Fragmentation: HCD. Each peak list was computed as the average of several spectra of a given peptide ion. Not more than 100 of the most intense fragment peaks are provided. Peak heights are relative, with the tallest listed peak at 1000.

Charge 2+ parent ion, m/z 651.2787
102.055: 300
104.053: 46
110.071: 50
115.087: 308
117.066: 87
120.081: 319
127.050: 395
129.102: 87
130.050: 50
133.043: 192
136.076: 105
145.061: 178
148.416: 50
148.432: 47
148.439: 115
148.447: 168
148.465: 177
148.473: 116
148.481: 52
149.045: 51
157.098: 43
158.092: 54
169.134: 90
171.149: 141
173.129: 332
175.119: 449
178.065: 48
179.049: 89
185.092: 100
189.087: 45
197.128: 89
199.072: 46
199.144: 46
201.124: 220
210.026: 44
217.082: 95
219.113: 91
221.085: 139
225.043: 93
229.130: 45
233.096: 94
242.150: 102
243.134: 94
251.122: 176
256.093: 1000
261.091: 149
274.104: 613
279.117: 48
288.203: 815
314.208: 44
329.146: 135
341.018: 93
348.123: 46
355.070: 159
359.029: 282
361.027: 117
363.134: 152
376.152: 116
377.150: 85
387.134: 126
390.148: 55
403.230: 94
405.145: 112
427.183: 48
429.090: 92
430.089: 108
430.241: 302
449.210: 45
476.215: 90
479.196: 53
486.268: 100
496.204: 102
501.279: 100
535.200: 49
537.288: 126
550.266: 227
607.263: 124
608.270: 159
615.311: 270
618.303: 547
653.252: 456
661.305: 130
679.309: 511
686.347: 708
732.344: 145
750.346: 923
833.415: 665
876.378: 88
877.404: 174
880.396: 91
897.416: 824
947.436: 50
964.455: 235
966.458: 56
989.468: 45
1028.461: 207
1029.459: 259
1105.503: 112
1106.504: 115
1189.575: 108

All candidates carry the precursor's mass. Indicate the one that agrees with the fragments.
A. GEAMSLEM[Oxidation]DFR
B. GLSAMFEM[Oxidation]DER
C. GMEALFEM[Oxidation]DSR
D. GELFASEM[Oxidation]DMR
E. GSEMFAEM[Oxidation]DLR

E, namely GSEMFAEM[Oxidation]DLR. Ion matches (b and y): 1 for A, 2 for B, 2 for C, 1 for D and 12 for E.

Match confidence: confident, 99%
Peak identities: 102.055: E immonium, 104.053: M immonium, 117.066: a2, 120.081: F immonium, 127.050: b2-H2O, 145.061: b2, 158.092: y1-NH3, 175.119: y1, 189.087: int(SE-CO), 199.072: int(SE-H2O), 217.082: int(SE), 219.113: int(FA), 233.096: int(EM-CO), 251.122: int(MF-CO), 256.093: b3-H2O, 261.091: int(EM), 274.104: b3, 279.117: int(MF), 288.203: y2, 348.123: int(SEM), 376.152: int(M[Oxidation]DL), 377.150: a4, 387.134: b4-H2O, 403.230: y3, 405.145: b4, 449.210: y7++, 479.196: int(EMFA), 486.268: y4-CH4SO, 550.266: y4, 615.311: y5-CH4SO, 661.305: y5-H2O, 679.309: y5, 686.347: y6-CH4SO, 750.346: y6, 833.415: y7-CH4SO, 880.396: y7-NH3, 897.416: y7, 964.455: y8-CH4SO, 1028.461: y8, 1029.459: y8 M+1